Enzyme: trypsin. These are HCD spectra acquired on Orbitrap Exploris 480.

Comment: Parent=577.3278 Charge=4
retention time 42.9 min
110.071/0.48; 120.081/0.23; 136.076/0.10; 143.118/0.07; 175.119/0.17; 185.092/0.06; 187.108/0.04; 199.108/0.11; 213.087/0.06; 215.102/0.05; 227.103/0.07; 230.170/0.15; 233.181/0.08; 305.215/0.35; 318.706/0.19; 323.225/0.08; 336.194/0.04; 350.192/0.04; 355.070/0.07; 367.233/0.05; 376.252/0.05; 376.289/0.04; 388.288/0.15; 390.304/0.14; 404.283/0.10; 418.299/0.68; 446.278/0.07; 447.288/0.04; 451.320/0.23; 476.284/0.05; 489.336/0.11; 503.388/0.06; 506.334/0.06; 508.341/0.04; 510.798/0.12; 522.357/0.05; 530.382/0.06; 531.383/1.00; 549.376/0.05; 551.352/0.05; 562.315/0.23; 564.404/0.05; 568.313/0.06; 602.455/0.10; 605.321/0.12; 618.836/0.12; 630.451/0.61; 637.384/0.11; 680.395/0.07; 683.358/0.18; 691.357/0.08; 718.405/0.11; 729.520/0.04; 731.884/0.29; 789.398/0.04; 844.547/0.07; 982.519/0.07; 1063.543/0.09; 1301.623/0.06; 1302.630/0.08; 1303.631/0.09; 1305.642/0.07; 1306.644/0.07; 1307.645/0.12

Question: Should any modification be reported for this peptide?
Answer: Yes, the peptide carries a TMTpro tag on the N-terminus and a TMTpro tag on K13.

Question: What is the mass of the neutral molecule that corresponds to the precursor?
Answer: 2305.282 Da, which is the difference m/z − 1.00728 multiplied by 4.

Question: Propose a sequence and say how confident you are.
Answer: (+304.21)-LLVVDPETDEHFK(+304.21)R
Confidence: very strong, 99%
Other possibilities: nothing close

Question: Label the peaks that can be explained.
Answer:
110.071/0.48 imm H; 120.081/0.23 imm F; 136.076/0.10 ?; 143.118/0.07 ?; 175.119/0.17 y1; 185.092/0.06 internal-DP-CO; 187.108/0.04 internal-VD-CO; 199.108/0.11 internal-PE-CO; 213.087/0.06 internal-DP; 215.102/0.05 internal-VD; 227.103/0.07 internal-PE; 230.170/0.15 ?; 233.181/0.08 ?; 305.215/0.35 whole tag; 318.706/0.19 ?; 323.225/0.08 ?; 336.194/0.04 ?; 350.192/0.04 ?; 355.070/0.07 ?; 367.233/0.05 ?; 376.252/0.05 ?; 376.289/0.04 ?; 388.288/0.15 ?; 390.304/0.14 a1; 404.283/0.10 ?; 418.299/0.68 b1; 446.278/0.07 y4^2; 447.288/0.04 ?; 451.320/0.23 ?; 476.284/0.05 ?; 489.336/0.11 ?; 503.388/0.06 a2; 506.334/0.06 ?; 508.341/0.04 ?; 510.798/0.12 y5^2; 522.357/0.05 ?; 530.382/0.06 ?; 531.383/1.00 b2; 549.376/0.05 ?; 551.352/0.05 ?; 562.315/0.23 ?; 564.404/0.05 ?; 568.313/0.06 y6^2; 602.455/0.10 a3; 605.321/0.12 ?; 618.836/0.12 y7^2; 630.451/0.61 b3; 637.384/0.11 ?; 680.395/0.07 ?; 683.358/0.18 y8^2; 691.357/0.08 ?; 718.405/0.11 ?; 729.520/0.04 b4; 731.884/0.29 y9^2; 789.398/0.04 y10^2; 844.547/0.07 b5; 982.519/0.07 ?; 1063.543/0.09 ?; 1301.623/0.06 ?; 1302.630/0.08 ?; 1303.631/0.09 ?; 1305.642/0.07 ?; 1306.644/0.07 ?; 1307.645/0.12 ?

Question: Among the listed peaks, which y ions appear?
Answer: y1, y4, y5, y6, y7, y8, y9 and y10.

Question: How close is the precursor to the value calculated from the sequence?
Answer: The mass error is -4.6 ppm, as the calculated m/z is 577.3305.

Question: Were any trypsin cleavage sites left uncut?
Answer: missed=1; after K13.

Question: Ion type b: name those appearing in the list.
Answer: b1, b2, b3, b4 and b5.